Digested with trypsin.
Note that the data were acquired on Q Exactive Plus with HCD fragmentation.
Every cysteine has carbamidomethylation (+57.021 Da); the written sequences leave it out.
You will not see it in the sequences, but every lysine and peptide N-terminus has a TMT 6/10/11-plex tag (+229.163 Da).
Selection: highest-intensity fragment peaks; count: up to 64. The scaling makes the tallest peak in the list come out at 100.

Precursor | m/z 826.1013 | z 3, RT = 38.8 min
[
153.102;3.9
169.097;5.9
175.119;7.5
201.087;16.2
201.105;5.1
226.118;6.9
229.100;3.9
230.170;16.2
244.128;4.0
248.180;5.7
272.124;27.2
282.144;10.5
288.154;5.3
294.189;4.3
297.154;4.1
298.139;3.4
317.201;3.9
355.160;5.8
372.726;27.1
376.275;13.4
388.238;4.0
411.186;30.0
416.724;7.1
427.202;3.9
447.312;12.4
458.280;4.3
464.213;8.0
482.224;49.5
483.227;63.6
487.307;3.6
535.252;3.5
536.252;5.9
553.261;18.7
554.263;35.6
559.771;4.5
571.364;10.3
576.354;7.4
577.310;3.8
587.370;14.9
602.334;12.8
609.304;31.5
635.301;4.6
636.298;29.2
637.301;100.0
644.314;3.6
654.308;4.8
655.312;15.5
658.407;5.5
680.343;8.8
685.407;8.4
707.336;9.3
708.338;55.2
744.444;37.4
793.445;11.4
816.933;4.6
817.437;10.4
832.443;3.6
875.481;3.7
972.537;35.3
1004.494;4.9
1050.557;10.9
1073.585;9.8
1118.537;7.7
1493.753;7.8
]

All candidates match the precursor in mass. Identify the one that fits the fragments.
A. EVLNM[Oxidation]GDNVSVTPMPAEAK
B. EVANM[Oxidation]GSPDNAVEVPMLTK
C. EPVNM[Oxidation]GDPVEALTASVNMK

A

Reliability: secure, 99%
Annotated peaks: 744.444 (y5); 972.537 (y7); 272.124 (internal AEA); 372.726 (y5++); 230.170 (whole tag); 376.275 (y1); 447.312 (y2); 571.364 (b3); 1073.585 (y8); 685.407 (b4); 1118.537 (b8); 576.354 (y3); 288.154 (internal SVT); 1004.494 (b7); 458.280 (b2); 427.202 (internal TPMP); 875.481 (y6); 832.443 (b5); 298.139 (internal PAE)